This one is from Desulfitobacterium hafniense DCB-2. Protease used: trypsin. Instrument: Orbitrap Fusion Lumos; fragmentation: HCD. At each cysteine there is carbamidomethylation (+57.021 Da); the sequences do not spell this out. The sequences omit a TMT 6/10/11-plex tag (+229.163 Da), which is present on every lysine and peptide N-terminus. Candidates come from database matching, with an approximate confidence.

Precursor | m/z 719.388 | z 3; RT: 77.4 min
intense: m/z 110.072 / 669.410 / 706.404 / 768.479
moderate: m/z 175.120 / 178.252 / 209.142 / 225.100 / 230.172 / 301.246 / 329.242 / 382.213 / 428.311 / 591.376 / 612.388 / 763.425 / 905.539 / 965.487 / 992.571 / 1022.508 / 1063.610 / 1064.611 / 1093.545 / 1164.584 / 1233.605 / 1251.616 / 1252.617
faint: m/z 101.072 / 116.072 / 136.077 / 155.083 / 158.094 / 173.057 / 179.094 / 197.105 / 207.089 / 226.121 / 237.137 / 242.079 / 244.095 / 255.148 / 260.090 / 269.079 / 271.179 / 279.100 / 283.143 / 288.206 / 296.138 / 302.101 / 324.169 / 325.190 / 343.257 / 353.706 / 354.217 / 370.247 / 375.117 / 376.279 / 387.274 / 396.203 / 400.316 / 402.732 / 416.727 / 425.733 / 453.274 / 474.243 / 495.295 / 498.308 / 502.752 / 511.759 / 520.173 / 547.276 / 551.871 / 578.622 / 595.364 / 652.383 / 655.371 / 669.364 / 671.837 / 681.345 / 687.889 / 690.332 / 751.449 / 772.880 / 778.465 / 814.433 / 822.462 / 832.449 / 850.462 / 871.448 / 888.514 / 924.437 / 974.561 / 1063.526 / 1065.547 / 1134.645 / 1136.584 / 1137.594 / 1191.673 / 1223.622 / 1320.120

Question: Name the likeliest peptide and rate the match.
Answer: VVYDGSN(+0.98)GAASHVGPQVLR
How sure: confident, 99%

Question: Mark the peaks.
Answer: Imm-Q at 101.072, Imm-H at 110.072, Imm-Y at 136.077, int(GP) at 155.083, y1-NH3 at 158.094, int(DG) at 173.057, y1 at 175.120, int(SH-CO) at 197.105, int(SH-H2O) at 207.089, int(HV-CO) at 209.142, int(SH) at 225.100, int(PQ) at 226.121, tag ion at 230.172, int(HV) at 237.137, int(DGS-H2O) at 242.079, int(N(+0.98)GA) at 244.095, int(DGS) at 260.090, y2-NH3 at 271.179, int(YD) at 279.100, int(GPQ) at 283.143, y2 at 288.206, int(ASH) at 296.138, a1 at 301.246, int(SHV) at 324.169, int(PQV) at 325.190, b1 at 329.242, y3-NH3 at 370.247, int(DGSN(+0.98)) at 375.117, int(VGPQ) at 382.213, y3 at 387.274, a2 at 400.316, b2 at 428.311, y8 2+ at 453.274, y4-NH3 at 498.308, b3 at 591.376, y5-NH3 at 595.364, y5 at 612.388, y6-NH3 at 652.383, y6 at 669.410, b4 at 706.404, y7-NH3 at 751.449, b5 at 763.425, y7 at 768.479, a6 at 822.462, b6-H2O at 832.449, b6 at 850.462, y8-NH3 at 888.514, y8 at 905.539, b7 at 965.487, y9-H2O at 974.561, y9 at 992.571, b8 at 1022.508, y10 at 1063.610, y10 M+1 at 1064.611, a9 at 1065.547, b9 at 1093.545, y11 at 1134.645, a10 at 1136.584, a10 M+1 at 1137.594, b10 at 1164.584, y12 at 1191.673, a11 at 1223.622, b11-H2O at 1233.605, b11 at 1251.616, b11 M+1 at 1252.617

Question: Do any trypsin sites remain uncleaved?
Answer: Missed sites: 0.

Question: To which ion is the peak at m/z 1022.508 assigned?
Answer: Ion: b8. m/z: 1022.508. Corresponds to the first 8 residues (VVYDGSNG), charge 1+.